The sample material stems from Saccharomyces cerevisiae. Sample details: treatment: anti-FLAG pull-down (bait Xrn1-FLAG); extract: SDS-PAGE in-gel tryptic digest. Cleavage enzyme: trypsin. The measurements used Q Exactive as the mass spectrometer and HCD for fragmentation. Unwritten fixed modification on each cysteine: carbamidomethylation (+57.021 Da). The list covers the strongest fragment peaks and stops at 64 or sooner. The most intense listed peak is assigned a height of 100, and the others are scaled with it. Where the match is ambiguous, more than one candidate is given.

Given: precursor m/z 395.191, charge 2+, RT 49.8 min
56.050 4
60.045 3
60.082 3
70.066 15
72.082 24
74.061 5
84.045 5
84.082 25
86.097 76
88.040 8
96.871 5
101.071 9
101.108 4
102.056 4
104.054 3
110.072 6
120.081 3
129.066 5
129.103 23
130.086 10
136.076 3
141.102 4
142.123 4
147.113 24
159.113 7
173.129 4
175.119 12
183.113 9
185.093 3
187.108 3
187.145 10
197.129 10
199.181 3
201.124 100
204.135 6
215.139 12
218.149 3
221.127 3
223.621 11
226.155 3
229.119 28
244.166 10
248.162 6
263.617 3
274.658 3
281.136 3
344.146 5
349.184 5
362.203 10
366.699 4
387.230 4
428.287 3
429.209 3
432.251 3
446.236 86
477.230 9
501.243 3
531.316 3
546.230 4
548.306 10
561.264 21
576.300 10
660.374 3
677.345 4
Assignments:
60.045	Imm-S
70.066	Imm-P
86.097	Imm-L/I
88.040	a1+
175.119	y1+
185.093	int. PS
201.124	a2+
223.621	y4++
229.119	b2+
281.136	y5++
344.146	b3+
349.184	y3+
429.209	y4-NH3+
446.236	y4+
561.264	y5+
Proposed sequence: DLDPSSR
Match confidence: very likely, 85%
PTMs: none
Molecular formula: C31H52N10O14
Explained intensity: 53%
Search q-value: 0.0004
From protein: Anaphase-promoting complex subunit CDC16 (CDC16, P09798)
Precursor neutral mass: 788.367 Da
Order not fixed by the main ion series: D1-L2